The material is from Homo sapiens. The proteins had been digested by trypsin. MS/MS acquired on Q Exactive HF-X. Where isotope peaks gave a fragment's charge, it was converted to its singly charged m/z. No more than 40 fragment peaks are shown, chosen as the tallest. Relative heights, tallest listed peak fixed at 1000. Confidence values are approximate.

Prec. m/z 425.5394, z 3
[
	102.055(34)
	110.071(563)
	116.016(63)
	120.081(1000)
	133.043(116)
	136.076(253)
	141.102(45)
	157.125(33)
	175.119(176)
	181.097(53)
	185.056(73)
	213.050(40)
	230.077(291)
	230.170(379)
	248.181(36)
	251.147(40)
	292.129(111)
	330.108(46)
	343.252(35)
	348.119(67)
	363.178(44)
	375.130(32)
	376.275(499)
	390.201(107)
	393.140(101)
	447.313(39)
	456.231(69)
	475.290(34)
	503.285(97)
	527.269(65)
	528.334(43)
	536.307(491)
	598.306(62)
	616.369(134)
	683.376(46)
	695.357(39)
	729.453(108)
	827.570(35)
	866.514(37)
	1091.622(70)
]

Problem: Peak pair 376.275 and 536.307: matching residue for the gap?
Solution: Gap of 160.032 observed, consistent with residue mass 160.031 for cysteine (C) with carbamidomethylation.

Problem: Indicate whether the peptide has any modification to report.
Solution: Yes, the peptide has carbamidomethylation on C7 and a TMT 6/10/11-plex tag on K8.

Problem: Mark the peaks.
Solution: 376.275 [y1 +K[+229.1629]], 536.307 [y2 +C[+57.0215]], 683.376 [y3 +F], 230.077 [b2 +DN], 393.140 [b3 +Y], 213.050 [b2-17], 375.130 [b3-18], 292.129 [internal YQ], 120.081 [immonium F], 133.043 [immonium C(cam)], 136.076 [immonium Y], 230.170 [whole tag]

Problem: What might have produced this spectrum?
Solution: DNYQAFC[+57.0215]K[+229.1629], probability 99%

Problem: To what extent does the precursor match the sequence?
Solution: The deviation from the calculated m/z of 425.5394 is 0.0 ppm.